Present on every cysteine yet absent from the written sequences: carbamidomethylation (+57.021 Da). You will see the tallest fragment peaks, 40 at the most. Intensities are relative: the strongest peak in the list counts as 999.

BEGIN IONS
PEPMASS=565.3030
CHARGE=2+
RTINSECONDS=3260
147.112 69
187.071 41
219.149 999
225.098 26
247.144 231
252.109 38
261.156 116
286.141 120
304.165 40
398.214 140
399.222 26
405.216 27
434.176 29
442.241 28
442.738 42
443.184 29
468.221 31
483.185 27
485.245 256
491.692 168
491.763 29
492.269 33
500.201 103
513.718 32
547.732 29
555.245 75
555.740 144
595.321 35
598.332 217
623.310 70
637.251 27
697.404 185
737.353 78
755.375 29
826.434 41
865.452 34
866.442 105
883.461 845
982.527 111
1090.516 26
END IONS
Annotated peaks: 147.112 = y1, 187.071 = int(GE), 219.149 = a2, 225.098 = int(SH), 247.144 = b2, 252.109 = int(HN), 261.156 = y2, 286.141 = int(VGE), 304.165 = b3, 398.214 = y3, 399.222 = int(GEVL), 405.216 = y7-NH3 2+, 442.241 = y8 2+, 468.221 = y4-NH3, 485.245 = y4, 491.763 = y9 2+, 492.269 = y9 2+ iso1, 598.332 = y5, 697.404 = y6, 826.434 = y7, 865.452 = y8-H2O, 866.442 = y8-NH3, 883.461 = y8, 982.527 = y9
Top candidate: FVGEVLSHNK - 0.99
Chemical formula: C51H80N14O15 | Monoisotopic mass: 1128.5928 Da | Precursor mass error: -1.2 ppm | Intensity explained: 80% | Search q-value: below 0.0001 | Order taken from the database: none

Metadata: The sample: organism: Bdellovibrio bacteriovorus; material: cells; extract: whole cell extract; method: Q Exactive, HCD, 120 min gradient. The enzyme used for digestion was trypsin. Fragmentation method: HCD.